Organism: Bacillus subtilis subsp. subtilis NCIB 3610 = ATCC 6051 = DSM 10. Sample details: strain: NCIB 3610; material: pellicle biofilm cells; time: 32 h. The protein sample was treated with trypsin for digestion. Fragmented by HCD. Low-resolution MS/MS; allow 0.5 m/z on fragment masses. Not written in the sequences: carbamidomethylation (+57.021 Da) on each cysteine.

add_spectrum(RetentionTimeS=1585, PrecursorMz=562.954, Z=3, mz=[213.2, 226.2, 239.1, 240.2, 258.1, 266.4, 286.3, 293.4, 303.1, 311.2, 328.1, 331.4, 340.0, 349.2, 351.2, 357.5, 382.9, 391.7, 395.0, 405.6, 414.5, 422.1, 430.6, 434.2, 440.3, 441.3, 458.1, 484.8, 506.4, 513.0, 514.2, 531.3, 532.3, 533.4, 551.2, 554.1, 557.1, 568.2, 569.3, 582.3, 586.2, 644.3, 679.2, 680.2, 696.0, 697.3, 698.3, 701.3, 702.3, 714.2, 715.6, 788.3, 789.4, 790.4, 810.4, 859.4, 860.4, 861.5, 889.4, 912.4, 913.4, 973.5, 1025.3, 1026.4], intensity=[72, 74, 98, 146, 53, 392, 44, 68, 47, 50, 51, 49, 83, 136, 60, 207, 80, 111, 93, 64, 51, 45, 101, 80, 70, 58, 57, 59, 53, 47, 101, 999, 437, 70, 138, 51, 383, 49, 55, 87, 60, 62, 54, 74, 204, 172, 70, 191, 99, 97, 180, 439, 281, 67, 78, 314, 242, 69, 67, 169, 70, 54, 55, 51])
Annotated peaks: y2 +KR at 303.1 | y3 +M at 434.2 | y4 +P at 531.3 | y4(2+) at 266.4 | y5 +I at 644.3 | y6 +G at 701.3 | y6(2+) at 351.2 | y7 +S at 788.3 | y7(2+) at 395.0 | y8 +A at 859.4 | y8(2+) at 430.6 | y10(2+) +QI at 551.2 | y13(2+) +AEE at 715.6 | b2 +QE at 258.1 | b4 +AE at 458.1 | y4-NH3 at 514.2 | b5-H2O at 569.3 | b6-H2O at 697.3 | b10-H2O at 1025.3 | precursor-H2O(3+) at 557.1 | y4 isotope at 532.3 | b6-H2O isotope at 698.3 | y6 isotope at 702.3 | y7 isotope at 789.4
Candidate peptides: {"QEAEEQIASGIPMKR": "almost certain, 99%"}
Monoisotopic mass: 1685.8407 Da | Precursor neutral mass: 1685.840 Da